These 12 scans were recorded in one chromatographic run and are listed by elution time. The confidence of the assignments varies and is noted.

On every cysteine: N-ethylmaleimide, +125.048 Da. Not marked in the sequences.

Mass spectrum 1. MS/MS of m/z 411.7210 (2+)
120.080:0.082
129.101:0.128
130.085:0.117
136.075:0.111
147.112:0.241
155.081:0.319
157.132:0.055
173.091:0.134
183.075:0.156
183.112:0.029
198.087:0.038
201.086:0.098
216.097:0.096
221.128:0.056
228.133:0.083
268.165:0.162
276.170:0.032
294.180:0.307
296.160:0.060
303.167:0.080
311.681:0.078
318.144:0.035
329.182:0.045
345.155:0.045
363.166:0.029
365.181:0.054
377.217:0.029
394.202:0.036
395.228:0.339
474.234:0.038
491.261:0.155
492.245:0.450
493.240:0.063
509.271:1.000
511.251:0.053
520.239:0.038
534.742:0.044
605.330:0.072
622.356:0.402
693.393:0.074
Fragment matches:
- Imm-F, 120.080
- y1-H2O, 129.101
- y1-NH3, 130.085
- y1, 147.112
- a2, 173.091
- b2-H2O, 183.075
- int. NT-H2O, 198.087
- b2, 201.086
- int. NT, 216.097
- int. IN, 228.133
- y2-H2O, 276.170
- y2, 294.180
- b3-H2O, 296.160
- y5-NH3 2+, 303.167
- y5 2+, 311.681
- int. INT, 329.182
- int. NTF-H2O, 345.155
- int. NTF, 363.166
- y3-H2O, 377.217
- y3, 395.228
- y4-H2O, 491.261
- y4-NH3, 492.245
- y4, 509.271
- b5-H2O, 511.251
- y5-NH3, 605.330
- y5, 622.356
- y6, 693.393
Best hit: EAINTFK
Estimated confidence: 98%

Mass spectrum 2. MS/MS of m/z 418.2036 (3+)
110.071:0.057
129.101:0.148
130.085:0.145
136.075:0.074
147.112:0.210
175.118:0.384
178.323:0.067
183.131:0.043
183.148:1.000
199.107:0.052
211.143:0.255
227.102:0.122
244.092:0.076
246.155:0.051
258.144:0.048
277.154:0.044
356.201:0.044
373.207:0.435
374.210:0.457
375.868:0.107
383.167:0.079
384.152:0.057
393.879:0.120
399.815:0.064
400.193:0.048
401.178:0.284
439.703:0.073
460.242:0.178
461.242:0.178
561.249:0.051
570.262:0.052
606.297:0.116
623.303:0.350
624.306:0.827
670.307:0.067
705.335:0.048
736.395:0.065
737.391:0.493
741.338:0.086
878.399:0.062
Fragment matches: none made
Best hit: no reliable match

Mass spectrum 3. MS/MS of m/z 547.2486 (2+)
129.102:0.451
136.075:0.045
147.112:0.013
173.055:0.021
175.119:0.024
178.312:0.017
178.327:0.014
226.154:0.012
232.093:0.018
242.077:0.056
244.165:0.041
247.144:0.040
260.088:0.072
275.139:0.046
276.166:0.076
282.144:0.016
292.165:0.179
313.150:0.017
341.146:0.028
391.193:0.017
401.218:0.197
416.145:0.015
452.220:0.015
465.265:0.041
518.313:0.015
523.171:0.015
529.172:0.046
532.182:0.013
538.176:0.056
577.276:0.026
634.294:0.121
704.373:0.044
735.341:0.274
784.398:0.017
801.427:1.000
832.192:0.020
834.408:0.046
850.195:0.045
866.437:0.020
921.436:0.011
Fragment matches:
- b2, 173.055
- y1, 175.119
- a3, 232.093
- b3-H2O, 242.077
- b3, 260.088
- y2, 276.166
- b4-H2O, 341.146
- y3, 391.193
- y8-H2O 2+, 452.220
- y4, 577.276
- y5, 634.294
- y6, 735.341
- y7, 834.408
- y8, 921.436
Best hit: DGSVTGWDTR
Estimated confidence: 99%

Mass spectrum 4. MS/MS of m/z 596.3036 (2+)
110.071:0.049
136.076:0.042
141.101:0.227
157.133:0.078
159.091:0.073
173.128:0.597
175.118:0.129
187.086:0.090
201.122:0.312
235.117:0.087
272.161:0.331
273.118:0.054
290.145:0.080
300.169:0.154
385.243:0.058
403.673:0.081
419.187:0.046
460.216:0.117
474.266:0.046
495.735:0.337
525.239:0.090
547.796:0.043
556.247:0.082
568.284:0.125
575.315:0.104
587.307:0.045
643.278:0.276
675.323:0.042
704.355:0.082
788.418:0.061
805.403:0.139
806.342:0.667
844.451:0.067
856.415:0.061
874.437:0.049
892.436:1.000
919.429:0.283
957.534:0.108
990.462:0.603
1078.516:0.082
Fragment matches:
- Imm-W, 159.091
- y1, 175.118
- b2, 300.169
- y4, 474.266
- y5, 575.315
- y6, 704.355
- y7, 805.403
- y8, 892.436
- y9, 1078.516
Best hit: LWSTETGELR
Estimated confidence: 99%

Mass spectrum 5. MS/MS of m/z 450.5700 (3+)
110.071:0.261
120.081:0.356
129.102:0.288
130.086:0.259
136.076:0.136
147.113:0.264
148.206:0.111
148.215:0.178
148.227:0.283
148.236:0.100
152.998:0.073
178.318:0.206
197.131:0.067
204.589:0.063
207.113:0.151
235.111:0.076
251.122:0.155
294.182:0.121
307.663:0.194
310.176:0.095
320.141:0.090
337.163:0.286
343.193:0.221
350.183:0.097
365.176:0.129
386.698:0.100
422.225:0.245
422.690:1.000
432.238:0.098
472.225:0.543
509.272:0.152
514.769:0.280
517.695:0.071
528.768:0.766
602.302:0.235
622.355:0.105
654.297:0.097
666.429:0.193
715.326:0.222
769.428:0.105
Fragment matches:
- Imm-F, 120.081
- y1-H2O, 129.102
- y1-NH3, 130.086
- y1, 147.113
- y2, 294.182
- b4 2+, 307.663
- b5 2+, 365.176
- b6 2+, 422.690
- b7 2+, 472.225
- b8 2+, 528.768
- b9 2+, 602.302
Best hit: RRWDDDVIFK
Estimated confidence: 95%

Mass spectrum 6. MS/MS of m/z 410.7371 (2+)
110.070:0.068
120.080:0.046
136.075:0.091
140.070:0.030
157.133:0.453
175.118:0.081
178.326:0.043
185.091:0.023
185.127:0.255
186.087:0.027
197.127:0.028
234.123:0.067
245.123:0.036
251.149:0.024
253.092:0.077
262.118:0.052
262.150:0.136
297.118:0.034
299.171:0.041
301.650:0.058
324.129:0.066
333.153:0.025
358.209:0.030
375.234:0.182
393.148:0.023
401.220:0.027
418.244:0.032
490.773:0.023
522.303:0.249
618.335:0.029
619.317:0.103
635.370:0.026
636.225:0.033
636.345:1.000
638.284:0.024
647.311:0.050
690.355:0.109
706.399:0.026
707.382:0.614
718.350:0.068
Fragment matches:
- Imm-F, 120.080
- a2, 157.133
- y1, 175.118
- b2, 185.127
- int. AN, 186.087
- int. NF-CO, 234.123
- y2-NH3, 245.123
- int. NF, 262.118
- y2, 262.150
- b3, 299.171
- int. ANF, 333.153
- y3-NH3, 358.209
- y3, 375.234
- y4, 522.303
- y5-H2O, 618.335
- y5-NH3, 619.317
- y5, 636.345
- y6-NH3, 690.355
- y6, 707.382
Best hit: LANFLSR
Estimated confidence: 98%

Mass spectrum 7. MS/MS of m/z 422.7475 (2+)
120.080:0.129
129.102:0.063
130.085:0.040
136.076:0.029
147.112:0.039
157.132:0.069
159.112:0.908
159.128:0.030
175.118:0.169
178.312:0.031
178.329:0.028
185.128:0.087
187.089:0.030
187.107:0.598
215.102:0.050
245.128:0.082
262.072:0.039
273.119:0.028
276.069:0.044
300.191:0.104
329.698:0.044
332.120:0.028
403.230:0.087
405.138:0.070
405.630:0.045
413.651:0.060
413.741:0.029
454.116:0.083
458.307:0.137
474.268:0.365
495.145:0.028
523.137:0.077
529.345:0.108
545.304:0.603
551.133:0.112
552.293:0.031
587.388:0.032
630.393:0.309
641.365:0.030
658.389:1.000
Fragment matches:
- int. LA-CO, 157.132
- a2, 159.112
- y1, 175.118
- int. LA, 185.128
- b2, 187.107
- y2-NH3, 273.119
- b3, 300.191
- y6 2+, 329.698
- y3, 403.230
- precursor-H2O 2+, 413.741
- y4, 474.268
- y5, 545.304
- y6-NH3, 641.365
- y6, 658.389
Best hit: SVLAALDR
Estimated confidence: 90%

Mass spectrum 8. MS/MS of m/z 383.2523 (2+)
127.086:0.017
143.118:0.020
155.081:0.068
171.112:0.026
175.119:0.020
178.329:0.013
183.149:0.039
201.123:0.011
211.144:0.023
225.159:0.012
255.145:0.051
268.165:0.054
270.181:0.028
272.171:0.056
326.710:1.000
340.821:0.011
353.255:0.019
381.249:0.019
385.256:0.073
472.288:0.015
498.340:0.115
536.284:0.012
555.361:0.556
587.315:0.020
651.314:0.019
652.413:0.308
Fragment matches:
- int. PG-CO, 127.086
- int. GL-CO, 143.118
- int. PG, 155.081
- int. GL, 171.112
- y1, 175.119
- a2, 183.149
- b2, 211.144
- y2-NH3, 255.145
- b3, 268.165
- y2, 272.171
- y6 2+, 326.710
- a4, 353.255
- b4, 381.249
- y3, 385.256
- y4, 498.340
- y5, 555.361
- y6, 652.413
Best hit: IPGLLPR
Estimated confidence: 95%

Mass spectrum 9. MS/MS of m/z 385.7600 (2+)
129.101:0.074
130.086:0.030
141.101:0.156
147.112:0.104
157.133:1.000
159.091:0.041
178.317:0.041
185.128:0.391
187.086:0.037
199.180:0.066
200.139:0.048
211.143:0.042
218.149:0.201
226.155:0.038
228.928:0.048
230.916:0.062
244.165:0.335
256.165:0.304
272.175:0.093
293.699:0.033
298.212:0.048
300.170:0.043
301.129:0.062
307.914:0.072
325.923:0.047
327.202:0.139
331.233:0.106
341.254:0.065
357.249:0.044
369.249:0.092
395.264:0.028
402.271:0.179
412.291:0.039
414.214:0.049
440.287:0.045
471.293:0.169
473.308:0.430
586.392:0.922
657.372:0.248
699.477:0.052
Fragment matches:
- y1-H2O, 129.101
- y1-NH3, 130.086
- y1, 147.112
- a2, 157.133
- b2, 185.128
- y2-H2O, 200.139
- y2, 218.149
- int. LAA, 256.165
- y6 2+, 293.699
- b3, 298.212
- int. AALA, 327.202
- y3, 331.233
- a4, 341.254
- b4, 369.249
- y4, 402.271
- a5, 412.291
- b5, 440.287
- y5, 473.308
- y6, 586.392
- y7, 699.477
Best hit: ALLAALAK
Estimated confidence: 98%

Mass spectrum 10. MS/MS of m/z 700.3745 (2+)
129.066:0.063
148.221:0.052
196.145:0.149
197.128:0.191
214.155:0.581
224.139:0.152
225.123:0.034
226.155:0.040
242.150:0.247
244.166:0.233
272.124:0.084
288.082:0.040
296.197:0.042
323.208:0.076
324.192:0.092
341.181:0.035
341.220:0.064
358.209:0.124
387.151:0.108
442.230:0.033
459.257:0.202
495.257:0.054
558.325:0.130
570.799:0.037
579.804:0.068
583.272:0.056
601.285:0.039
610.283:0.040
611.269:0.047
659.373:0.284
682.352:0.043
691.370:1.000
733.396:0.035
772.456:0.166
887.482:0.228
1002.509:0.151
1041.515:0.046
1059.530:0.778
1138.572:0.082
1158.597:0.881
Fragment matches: none made
Best hit: no confident match

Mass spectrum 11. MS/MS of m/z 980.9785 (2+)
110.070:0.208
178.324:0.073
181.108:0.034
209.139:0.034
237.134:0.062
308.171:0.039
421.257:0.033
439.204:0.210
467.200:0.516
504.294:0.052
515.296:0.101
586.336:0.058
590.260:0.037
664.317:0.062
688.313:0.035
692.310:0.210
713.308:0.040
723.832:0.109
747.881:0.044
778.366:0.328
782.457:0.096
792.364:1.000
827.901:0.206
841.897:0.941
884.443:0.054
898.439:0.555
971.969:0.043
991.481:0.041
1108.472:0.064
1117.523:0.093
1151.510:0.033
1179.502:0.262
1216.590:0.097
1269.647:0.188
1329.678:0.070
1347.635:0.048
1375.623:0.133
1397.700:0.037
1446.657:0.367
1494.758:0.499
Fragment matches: none made
Best hit: unassigned

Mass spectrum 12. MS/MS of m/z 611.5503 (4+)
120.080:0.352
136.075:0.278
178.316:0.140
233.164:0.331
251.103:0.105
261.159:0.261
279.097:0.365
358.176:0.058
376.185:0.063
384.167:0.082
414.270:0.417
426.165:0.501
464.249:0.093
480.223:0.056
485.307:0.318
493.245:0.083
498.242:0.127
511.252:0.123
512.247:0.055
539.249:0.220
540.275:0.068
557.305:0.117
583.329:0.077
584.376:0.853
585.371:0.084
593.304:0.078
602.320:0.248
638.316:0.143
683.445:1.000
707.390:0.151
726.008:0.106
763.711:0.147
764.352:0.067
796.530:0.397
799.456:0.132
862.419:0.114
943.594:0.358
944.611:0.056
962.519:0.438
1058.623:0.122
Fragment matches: none made
Best hit: unassigned

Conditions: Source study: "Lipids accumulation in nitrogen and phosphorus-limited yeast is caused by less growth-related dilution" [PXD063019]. Species in the dataset: Yarrowia lipolytica and Rhodotorula toruloides. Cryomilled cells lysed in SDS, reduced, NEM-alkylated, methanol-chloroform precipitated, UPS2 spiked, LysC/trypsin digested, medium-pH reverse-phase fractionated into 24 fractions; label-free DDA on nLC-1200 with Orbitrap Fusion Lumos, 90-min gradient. Sample conditions: strain: IFO0880; material: cells; method: label-free data-dependent acquisition, Orbitrap Fusion Lumos. The protein sample was treated with trypsin for digestion. Dissociation method: HCD.